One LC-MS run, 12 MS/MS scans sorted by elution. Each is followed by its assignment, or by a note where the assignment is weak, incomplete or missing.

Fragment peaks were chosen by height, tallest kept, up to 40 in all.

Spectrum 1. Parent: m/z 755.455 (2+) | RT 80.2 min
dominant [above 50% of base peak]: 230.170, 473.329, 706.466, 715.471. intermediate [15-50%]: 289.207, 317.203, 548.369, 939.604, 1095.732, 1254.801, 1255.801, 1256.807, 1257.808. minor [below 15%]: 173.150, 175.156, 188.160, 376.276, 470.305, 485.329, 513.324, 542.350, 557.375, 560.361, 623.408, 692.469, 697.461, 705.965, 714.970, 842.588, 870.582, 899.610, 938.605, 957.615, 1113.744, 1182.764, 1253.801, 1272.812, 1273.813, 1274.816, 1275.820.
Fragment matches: 376.28 (y1) | 473.33 (y2) | 317.20 (b1) | 513.32 (b3) | 870.58 (b4) | 542.35 (y3-H3PO4) | 899.61 (y4-H3PO4) | 1095.73 (y6-H3PO4) | 548.37 (y6-H3PO4(2+)) | 939.60 (b5-H3PO4) | 470.31 (b5-H3PO4(2+)) | 289.21 (a1) | 485.33 (a3) | 842.59 (a4) | 706.47 (precursor-H3PO4(2+)) | 230.17 (cleaved tag)
Peptide: (tmt)-SPVK(tmt)S(ph)PK(tmt)
Confidence: highly likely
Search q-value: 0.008 | Measured neutral mass: 1508.895 Da | Order not shown by the fragments: P2-V3

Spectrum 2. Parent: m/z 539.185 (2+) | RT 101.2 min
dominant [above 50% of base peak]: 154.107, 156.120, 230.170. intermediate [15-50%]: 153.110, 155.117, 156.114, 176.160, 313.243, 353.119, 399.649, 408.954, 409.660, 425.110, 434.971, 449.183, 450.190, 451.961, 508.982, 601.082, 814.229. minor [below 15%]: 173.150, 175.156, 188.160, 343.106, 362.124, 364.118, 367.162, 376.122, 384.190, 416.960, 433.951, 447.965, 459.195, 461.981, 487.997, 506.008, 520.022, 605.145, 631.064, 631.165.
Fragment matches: no ion series assigned
Peptide: no confident match
Measured neutral mass: 1076.355 Da

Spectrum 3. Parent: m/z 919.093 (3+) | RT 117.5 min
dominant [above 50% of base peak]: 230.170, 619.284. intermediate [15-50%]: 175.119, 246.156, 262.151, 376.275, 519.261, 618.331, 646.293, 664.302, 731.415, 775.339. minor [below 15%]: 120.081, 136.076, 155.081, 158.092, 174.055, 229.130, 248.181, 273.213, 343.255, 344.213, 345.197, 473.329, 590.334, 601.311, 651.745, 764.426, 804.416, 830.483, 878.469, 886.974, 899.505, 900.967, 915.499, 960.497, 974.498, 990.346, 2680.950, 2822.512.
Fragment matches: 175.12 (y1) | 246.16 (y2) | 345.20 (b1) | 519.26 (b3) | 618.33 (b4) | 731.42 (b5) | 158.09 (y1-NH3) | 229.13 (y2-NH3) | 590.33 (a4) | 120.08 (imm(F)) | 136.08 (imm(Y)) | 230.17 (cleaved tag)
Peptide: (tmt)-DSSVLFSVSSPMREY(ph)EWAEAR
Confidence: about even
Also possible: (tmt)-DSSVLFSVSS(ph)PMREYEWAEAR - less likely; (tmt)-DSSVLFS(ph)VSSPMREYEWAEAR - less likely; (tmt)-DSSVLFSVS(ph)SPMREYEWAEAR - less likely
Protein match: (thale cress) hypothetical protein (AT9943_LOCUS11769, A0A7G2ES87) | Organism: Arabidopsis thaliana | Measured neutral mass: 2754.257 Da

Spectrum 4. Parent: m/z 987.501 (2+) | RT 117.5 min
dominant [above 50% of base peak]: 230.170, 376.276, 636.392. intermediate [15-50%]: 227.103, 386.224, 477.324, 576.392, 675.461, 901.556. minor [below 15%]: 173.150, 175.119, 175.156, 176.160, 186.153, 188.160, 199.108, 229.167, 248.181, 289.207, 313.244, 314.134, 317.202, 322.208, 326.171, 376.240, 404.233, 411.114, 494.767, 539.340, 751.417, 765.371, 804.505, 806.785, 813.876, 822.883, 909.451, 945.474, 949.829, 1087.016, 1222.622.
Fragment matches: 376.28 (y1) | 539.34 (y2) | 636.39 (y3) | 751.42 (y4) | 317.20 (b1) | 404.23 (b2) | 386.22 (b2-H2O) | 289.21 (a1) | 376.24 (a2) | 230.17 (cleaved tag)
Peptide: (tmt)-SSPS(ph)ELDVVDPYK(tmt)
Confidence: more likely than not
Also possible: (tmt)-SS(ph)PSELDVVDPYK(tmt) - less likely
Measured neutral mass: 1972.987 Da

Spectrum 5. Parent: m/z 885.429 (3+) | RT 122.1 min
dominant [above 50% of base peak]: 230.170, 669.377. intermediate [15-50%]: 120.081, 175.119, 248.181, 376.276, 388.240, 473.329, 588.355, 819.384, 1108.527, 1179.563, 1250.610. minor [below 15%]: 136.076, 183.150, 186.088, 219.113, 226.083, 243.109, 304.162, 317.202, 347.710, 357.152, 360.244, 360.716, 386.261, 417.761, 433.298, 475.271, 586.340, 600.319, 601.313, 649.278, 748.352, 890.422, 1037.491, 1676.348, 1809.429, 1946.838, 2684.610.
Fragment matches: 175.12 (y1) | 304.16 (y2) | 649.28 (y5) | 748.35 (y6) | 819.38 (y7) | 890.42 (y8) | 1037.49 (y9) | 1108.53 (y10) | 1179.56 (y11) | 1250.61 (y12) | 317.20 (b1) | 388.24 (b2) | 586.34 (b4) | 669.38 (b5-H3PO4) | 360.24 (a2) | 186.09 (internal NA) | 219.11 (internal AF) | 243.11 (internal NQ) | 357.15 (internal NQN) | 120.08 (imm(F)) | 230.17 (cleaved tag)
Peptide: (tmt)-SAPTT(ph)PINQNAAAAFAAVSEEER
Confidence: almost certain
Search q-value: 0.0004 | Measured neutral mass: 2653.265 Da | Order not shown by the fragments: P3-T4, T5-A11, S19-E21

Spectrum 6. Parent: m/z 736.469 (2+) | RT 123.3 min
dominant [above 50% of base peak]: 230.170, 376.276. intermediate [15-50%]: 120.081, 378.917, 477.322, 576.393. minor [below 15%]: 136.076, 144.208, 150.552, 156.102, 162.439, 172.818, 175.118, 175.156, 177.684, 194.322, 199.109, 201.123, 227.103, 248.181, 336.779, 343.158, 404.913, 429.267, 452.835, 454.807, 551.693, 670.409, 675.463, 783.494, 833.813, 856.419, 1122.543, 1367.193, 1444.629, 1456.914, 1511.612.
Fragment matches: 376.28 (y1) | 429.27 (b2) | 670.41 (b4) | 783.49 (b5) | 230.17 (cleaved tag)
Peptide: (tmt)-AQLQLAEIK(tmt)
Confidence: about even
Measured neutral mass: 1470.923 Da

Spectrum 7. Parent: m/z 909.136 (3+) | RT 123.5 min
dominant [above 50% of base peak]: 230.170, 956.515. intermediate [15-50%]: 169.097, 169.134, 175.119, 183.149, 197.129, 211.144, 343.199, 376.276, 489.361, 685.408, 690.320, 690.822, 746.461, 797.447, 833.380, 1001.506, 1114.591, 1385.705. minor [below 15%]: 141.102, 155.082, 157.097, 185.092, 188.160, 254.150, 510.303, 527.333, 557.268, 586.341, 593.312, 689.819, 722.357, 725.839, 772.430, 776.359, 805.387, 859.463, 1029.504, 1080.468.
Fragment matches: 376.28 (y1) | 593.31 (b3) | 722.36 (b4) | 1080.47 (b7) | 230.17 (cleaved tag)
Peptide: (tmt)-YEAEDQDVSLLLSEQDREK(tmt)
Confidence: about even
Measured neutral mass: 2724.386 Da

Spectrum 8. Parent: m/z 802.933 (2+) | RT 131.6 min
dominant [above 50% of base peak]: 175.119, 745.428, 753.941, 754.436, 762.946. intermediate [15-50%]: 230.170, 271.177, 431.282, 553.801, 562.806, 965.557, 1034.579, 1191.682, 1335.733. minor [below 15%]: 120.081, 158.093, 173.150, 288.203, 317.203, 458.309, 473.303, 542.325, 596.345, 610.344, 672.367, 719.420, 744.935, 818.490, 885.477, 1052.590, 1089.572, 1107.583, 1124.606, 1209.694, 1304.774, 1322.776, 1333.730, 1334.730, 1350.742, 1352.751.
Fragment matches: 175.12 (y1) | 288.20 (y2) | 458.31 (y4) | 719.42 (y6) | 818.49 (y7) | 965.56 (y8) | 317.20 (b1) | 473.30 (b2) | 158.09 (y1-NH3) | 271.18 (y2-NH3) | 1034.58 (y9-H3PO4) | 542.33 (b3-H3PO4) | 553.80 (b8-H3PO4(2+)) | 610.34 (b9-H3PO4(2+)) | 753.94 (precursor-H3PO4(2+)) | 120.08 (imm(F)) | 230.17 (cleaved tag) | 754.44 (precursor-H3PO4(2+) isotope)
Peptide: (tmt)-SRS(ph)FVNFGLIR
Confidence: almost certain
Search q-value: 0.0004 | Measured neutral mass: 1603.851 Da | Order not shown by the fragments: N6-F7, G8-L9

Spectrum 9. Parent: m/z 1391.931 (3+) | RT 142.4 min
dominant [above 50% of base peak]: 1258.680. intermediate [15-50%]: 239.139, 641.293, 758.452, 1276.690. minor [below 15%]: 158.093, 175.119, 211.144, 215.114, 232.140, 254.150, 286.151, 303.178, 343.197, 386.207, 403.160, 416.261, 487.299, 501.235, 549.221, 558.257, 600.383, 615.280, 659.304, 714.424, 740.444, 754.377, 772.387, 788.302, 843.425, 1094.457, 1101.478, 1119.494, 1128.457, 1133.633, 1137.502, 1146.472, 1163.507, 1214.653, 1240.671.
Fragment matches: no ion series assigned
Peptide: no reliable match
Measured neutral mass: 4172.771 Da

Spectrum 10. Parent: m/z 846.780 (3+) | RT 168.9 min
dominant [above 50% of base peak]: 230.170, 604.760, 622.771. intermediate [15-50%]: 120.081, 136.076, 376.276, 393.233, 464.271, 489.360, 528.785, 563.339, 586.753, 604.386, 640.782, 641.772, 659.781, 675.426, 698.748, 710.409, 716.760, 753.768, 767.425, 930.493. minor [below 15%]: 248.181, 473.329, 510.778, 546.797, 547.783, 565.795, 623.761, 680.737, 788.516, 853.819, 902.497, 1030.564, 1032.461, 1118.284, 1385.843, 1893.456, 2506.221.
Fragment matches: 376.28 (y1) | 489.36 (y2) | 604.39 (y3) | 675.43 (y4) | 788.52 (y5) | 393.23 (b1) | 464.27 (b2) | 563.34 (b3) | 710.41 (b4) | 767.43 (b5) | 930.49 (b6) | 902.50 (a6) | 120.08 (imm(F)) | 136.08 (imm(Y)) | 230.17 (cleaved tag)
Peptide: (tmt)-YAVFGYVTDNEDFLADLK(tmt)
Confidence: almost certain
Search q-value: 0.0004 | Measured neutral mass: 2537.318 Da | Order not shown by the fragments: V7-F13

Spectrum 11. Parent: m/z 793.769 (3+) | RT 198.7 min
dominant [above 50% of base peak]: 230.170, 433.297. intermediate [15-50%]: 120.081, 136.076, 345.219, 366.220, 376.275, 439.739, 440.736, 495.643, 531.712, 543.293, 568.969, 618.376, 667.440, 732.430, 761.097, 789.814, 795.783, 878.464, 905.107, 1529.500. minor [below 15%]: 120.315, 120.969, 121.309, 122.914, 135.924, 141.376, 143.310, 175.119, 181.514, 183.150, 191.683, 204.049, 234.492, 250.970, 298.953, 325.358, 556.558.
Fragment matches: 376.28 (y1) | 433.30 (y2) | 618.38 (y4) | 878.46 (b6) | 120.08 (imm(F)) | 136.08 (imm(Y)) | 230.17 (cleaved tag)
Peptide: (tmt)-LAM(ox)VAM(ox)LIFYFEAGQGK(tmt)
Confidence: highly likely
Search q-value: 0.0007 | Measured neutral mass: 2378.285 Da | Order not shown by the fragments: L1-M6, L7-A13, G14-Q15

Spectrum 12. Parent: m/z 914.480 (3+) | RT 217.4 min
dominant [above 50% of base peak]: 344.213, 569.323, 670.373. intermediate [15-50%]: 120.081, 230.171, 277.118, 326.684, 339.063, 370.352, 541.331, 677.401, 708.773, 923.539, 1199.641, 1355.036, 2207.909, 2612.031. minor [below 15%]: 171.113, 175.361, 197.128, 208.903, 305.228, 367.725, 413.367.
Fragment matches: 677.40 (y5) | 923.54 (y7) | 1199.64 (y9) | 344.21 (b1) | 569.32 (b3) | 670.37 (b4) | 541.33 (a3) | 277.12 (internal FE) | 120.08 (imm(F)) | 230.17 (cleaved tag)
Peptide: (tmt)-NPQTIPTDGQNFFEFVLEFIR
Confidence: highly likely
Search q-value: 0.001 | Measured neutral mass: 2740.418 Da | Order not shown by the fragments: P2-Q3, I5-F12, F13-E14, F15-V16, L17-R21

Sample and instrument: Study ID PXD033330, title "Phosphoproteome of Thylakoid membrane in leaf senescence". Sample species: Arabidopsis thaliana. The study asks how the thylakoid kinase STN7 affects leaf senescence in Arabidopsis. Thylakoid membrane proteomes and phosphoproteomes from wild type and stn7 mutant leaves across senescence were compared using 6-plex TMT labelling, with all conditions mixed in each run. The proteins were cleaved with trypsin. The instrument in this experiment was Q Exactive.